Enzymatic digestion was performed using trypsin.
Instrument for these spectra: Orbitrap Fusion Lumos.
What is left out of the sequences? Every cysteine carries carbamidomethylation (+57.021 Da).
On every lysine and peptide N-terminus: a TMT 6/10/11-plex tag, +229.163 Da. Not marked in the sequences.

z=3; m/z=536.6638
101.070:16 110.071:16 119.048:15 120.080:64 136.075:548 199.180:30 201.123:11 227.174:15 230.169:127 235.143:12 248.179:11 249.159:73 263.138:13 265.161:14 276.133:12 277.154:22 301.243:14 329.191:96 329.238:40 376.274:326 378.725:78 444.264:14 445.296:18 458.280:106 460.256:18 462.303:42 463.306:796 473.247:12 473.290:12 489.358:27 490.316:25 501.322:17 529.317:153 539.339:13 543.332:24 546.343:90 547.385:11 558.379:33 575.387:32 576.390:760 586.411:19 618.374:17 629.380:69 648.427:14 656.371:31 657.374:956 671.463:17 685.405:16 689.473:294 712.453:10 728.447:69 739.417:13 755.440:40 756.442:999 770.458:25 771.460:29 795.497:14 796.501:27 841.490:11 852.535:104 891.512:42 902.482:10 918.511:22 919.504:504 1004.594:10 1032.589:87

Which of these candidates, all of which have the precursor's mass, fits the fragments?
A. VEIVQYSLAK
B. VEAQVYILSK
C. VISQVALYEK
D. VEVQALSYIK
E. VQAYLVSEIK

Pick B, VEAQVYILSK.

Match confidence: confident, 99%
Peak annotations: 101.07 = immonium Q, 136.08 = immonium Y, 199.18 = internal-IL-CO, 201.12 = internal-LS, 227.17 = internal-IL, 230.17 = cleaved tag, 235.14 = internal-VY-CO, 249.16 = internal-YI-CO, 263.14 = internal-VY, 277.15 = internal-YI, 301.24 = a1, 329.24 = b1, 376.27 = y1, 445.30 = y2-H2O, 458.28 = b2, 463.31 = y2, 501.32 = a3, 529.32 = b3, 558.38 = y3-H2O, 576.39 = y3, 629.38 = a4, 657.37 = b4, 671.46 = y4-H2O, 689.47 = y4, 728.45 = a5, 739.42 = b5-NH3, 756.44 = b5, 852.54 = y5, 891.51 = a6, 902.48 = b6-NH3, 919.50 = b6, 1004.59 = a7, 1032.59 = b7